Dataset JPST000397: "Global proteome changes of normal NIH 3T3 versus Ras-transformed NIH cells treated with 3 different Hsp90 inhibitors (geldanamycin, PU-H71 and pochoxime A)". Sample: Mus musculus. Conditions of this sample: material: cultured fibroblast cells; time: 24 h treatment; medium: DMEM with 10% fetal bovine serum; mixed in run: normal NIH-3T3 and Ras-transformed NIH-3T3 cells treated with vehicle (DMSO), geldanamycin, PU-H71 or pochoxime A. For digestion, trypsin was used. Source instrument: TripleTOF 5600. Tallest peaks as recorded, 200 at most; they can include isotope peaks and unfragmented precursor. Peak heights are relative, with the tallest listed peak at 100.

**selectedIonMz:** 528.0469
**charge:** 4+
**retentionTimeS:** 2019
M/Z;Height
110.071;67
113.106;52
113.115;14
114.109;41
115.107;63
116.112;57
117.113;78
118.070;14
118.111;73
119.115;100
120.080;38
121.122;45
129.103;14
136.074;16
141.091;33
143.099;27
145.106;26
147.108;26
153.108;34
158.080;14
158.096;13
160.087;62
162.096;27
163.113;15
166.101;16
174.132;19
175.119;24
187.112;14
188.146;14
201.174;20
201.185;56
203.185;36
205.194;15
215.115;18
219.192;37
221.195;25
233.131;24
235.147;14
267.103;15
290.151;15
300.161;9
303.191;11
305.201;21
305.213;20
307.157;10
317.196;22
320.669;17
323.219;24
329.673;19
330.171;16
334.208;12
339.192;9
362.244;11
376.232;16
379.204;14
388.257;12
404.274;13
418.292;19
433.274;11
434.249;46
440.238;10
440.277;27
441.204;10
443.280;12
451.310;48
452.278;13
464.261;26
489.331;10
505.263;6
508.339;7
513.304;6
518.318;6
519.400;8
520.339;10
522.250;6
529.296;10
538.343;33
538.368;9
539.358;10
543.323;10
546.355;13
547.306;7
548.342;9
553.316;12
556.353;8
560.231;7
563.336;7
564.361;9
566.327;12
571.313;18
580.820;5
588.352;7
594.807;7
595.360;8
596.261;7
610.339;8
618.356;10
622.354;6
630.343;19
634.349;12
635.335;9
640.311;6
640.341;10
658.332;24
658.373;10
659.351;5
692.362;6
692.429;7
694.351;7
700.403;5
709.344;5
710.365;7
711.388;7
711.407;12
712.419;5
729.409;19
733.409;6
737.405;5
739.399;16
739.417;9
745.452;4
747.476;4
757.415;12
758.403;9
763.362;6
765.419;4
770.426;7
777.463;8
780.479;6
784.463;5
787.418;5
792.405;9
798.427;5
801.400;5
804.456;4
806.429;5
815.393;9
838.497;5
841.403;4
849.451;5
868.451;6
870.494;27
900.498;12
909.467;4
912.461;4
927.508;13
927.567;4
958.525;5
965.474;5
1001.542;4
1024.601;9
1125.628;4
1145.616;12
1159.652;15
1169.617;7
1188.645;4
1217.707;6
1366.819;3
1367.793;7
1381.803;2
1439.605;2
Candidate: (itraq8)-EHSVLGPYVDGLSK(itraq8) 99%
Elemental formula: C81[13C]14H153N23[15N]2O28; Monoisotopic mass: 2108.1727 Da; Precursor mass error: -6.7 ppm; Matched intensity: 39%; Backbone bonds with an ion: 8 of 13; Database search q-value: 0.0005; Protein match: Kinesin family member 13B (Kif13b, A0A286YCV9); Residues: 175-188; Taxon: Mus musculus; Measured neutral mass: 2108.158 Da
Peaks accounted for: 119.115 = tag reporter, 117.113 = tag reporter, 118.111 = tag reporter, 110.071 = Imm-H, 115.107 = tag reporter, 116.112 = tag reporter, 113.106 = tag reporter, 451.310 = y1, 434.249 = b1, 121.122 = tag reporter, 114.109 = tag reporter, 538.343 = y2, 870.494 = b5, 464.261 = b6++, 658.332 = b3, 630.343 = a3, 729.409 = a4, 329.673 = b3++, 571.313 = b2, 320.669 = b3-H2O++, 739.399 = b4-H2O, 136.074 = Imm-Y, 379.204 = b4++, 113.115 = tag reporter, 927.508 = b6, 757.415 = b4, 640.341 = b3-H2O, 543.323 = a2, 520.339 = y2-H2O, 1169.617 = b8-H2O, 692.362 = b10-H2O++